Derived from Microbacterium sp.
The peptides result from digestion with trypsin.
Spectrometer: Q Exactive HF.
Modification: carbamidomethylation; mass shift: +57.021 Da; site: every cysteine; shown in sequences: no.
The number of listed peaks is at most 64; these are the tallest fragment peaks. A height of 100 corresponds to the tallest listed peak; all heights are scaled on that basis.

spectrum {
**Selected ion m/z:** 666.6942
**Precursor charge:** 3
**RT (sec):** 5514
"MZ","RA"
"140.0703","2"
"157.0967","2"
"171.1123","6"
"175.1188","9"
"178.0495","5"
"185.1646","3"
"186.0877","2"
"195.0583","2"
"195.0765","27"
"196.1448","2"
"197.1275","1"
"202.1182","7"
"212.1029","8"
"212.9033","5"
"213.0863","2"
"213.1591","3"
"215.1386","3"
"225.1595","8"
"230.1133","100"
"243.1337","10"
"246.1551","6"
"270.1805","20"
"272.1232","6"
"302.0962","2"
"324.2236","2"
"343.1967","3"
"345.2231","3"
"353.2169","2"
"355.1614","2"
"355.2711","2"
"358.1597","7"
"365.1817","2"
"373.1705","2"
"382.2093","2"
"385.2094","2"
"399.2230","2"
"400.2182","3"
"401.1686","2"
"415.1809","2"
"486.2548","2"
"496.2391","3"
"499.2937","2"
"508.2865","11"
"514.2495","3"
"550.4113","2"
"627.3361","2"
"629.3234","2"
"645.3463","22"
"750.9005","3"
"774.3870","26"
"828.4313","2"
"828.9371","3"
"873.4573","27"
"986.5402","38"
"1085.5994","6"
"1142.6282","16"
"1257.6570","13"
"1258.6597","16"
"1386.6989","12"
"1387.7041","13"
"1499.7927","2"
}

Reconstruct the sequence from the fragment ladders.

Taking the precursor at m/z 666.6942 with its charge of 3+, we get a neutral mass of 1997.061 Da.

With water plus a proton (19.018) as the starting point, the y ladder from the C-terminus reads:
y1 175.1188: +156.1010 = R
y2 246.1551: +71.0363 = A
y3 345.2231: +99.0680 = V
y4 508.2865: +163.0634 = Y
y5 645.3463: +137.0598 = H
y6 774.3870: +129.0407 = E
y7 873.4573: +99.0703 = V
y8 986.5402: +113.0829 = L/I
y9 1085.5994: +99.0592 = V
y10 1142.6282: +57.0288 = G
y11 1257.6570: +115.0288 = D
y12 1386.6989: +129.0419 = E
y13 1499.7927: +113.0938 = L/I
How far from the last y ion to MH+? 498.28 = a gap, not read here

b ladder (N-terminus first), start = proton (1.007):
b2 230.1133: +229.1060 = tentatively Q + T, order unknown
b3 343.1967: +113.0834 = L/I
b4 400.2182: +57.0215 = G

From b 400.2182, y 1499.7927 and the neutral mass: 99.06 = V

From these steps alone: {229.1060}LGVLEDGVLVEHYVAR. Each L may be isoleucine.

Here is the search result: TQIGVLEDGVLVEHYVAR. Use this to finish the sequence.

- TQ: calculated 229.106, observed 229.1060
Whole peptide: calculated 1997.058 Da, measured 1997.061.

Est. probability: 0.99
Assigned peaks: [(157.0967, "internal GV"), (171.1123, "internal IG"), (175.1188, "y1"), (185.1646, "internal VL-CO"), (202.1182, "a2"), (212.1029, "b2-H2O"), (213.0863, "b2-NH3"), (213.1591, "internal VL"), (215.1386, "internal LE-CO"), (230.1133, "b2"), (243.1337, "internal LE"), (246.1551, "y2"), (270.1805, "internal IGV"), (272.1232, "internal DGV"), (302.0962, "internal EDG"), (343.1967, "b3"), (345.2231, "y3"), (358.1597, "internal LED"), (382.2093, "b4-H2O"), (385.2094, "internal DGVL"), (399.2230, "internal GVLE"), (400.2182, "b4"), (401.1686, "internal EDGV"), (415.1809, "internal LEDG"), (508.2865, "y4"), (645.3463, "y5"), (774.3870, "y6"), (828.4313, "y15^2+"), (828.9371, "y15^2+ isotope"), (873.4573, "y7"), (986.5402, "y8"), (1085.5994, "y9"), (1142.6282, "y10"), (1257.6570, "y11"), (1258.6597, "y11 isotope"), (1386.6989, "y12"), (1387.7041, "y12 isotope"), (1499.7927, "y13")]